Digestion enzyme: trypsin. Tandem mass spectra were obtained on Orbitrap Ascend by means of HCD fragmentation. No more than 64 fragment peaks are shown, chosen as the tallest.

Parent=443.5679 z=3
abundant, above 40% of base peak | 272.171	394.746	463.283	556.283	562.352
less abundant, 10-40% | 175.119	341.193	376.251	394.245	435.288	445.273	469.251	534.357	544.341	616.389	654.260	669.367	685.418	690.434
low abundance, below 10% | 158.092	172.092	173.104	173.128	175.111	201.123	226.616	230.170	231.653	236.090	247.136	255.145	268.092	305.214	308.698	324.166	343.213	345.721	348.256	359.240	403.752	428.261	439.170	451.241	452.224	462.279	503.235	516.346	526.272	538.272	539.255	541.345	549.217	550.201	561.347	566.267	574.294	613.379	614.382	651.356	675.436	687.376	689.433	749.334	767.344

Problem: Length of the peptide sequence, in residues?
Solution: A total of 9 residues.

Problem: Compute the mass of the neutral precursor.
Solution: Taking the proton mass 1.00728 off the m/z and then multiplying by 3 gives 1327.682 Da.

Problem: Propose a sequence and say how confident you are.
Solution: (tmtpro)-ASVLSQS(ph)PR
ID confidence: very strong, 99%

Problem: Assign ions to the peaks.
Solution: {"463.283": "b2+", "556.283": "y5-H3PO4+", "562.352": "b3+", "272.171": "y2+", "669.367": "y6-H3PO4+", "445.273": "b2-H2O+", "654.260": "y5+", "376.251": "b1+", "534.357": "a3+", "175.119": "y1+", "544.341": "b3-H2O+", "469.251": "y4-H3PO4+", "341.193": "y3-H3PO4+", "435.288": "a2+", "675.436": "b4+", "767.344": "y6+", "550.201": "y4-NH3+", "255.145": "y2-NH3+", "348.256": "a1+", "439.170": "y3+", "158.092": "y1-NH3+", "305.214": "cleaved tag", "549.217": "y4-H2O+", "173.128": "int LS-CO", "749.334": "y6-H2O+", "201.123": "int LS"}

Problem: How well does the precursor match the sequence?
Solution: Theoretical m/z 443.5680; mass error -0.2 ppm.

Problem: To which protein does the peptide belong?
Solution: Uncharacterized protein C7orf57 (C7orf57, Q8NEG2), residues 244 to 252.